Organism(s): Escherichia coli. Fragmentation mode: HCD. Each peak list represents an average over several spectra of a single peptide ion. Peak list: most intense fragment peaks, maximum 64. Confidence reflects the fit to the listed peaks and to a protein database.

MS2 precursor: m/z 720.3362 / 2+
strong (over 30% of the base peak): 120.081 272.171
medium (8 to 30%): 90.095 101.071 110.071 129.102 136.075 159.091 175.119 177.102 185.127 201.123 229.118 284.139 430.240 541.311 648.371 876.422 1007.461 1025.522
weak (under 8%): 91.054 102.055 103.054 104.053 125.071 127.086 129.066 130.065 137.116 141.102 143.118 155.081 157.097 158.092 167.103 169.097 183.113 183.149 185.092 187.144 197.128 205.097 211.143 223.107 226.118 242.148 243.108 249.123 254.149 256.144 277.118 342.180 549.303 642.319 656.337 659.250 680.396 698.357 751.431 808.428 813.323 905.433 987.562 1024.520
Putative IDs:
  VGFEMGYDWLGR(+10), probability 0.99
Modified residues: a heavy SILAC label on R12
Calculated mass: 1438.6579 Da
Matched intensity: 40%
Bonds covered: 7 of 11
From protein: Outer membrane protein A (ompA, P0A910)
Location: 70-81
Organism: Escherichia coli
Annotated peaks:
102.055 → immonium E
104.053 → immonium M
120.081 → immonium F
129.102 → a2
136.075 → immonium Y
157.097 → b2
159.091 → immonium W
185.127 → y1
242.148 → y2
541.311 → y4
656.337 → y5
876.422 → y7
1007.461 → y8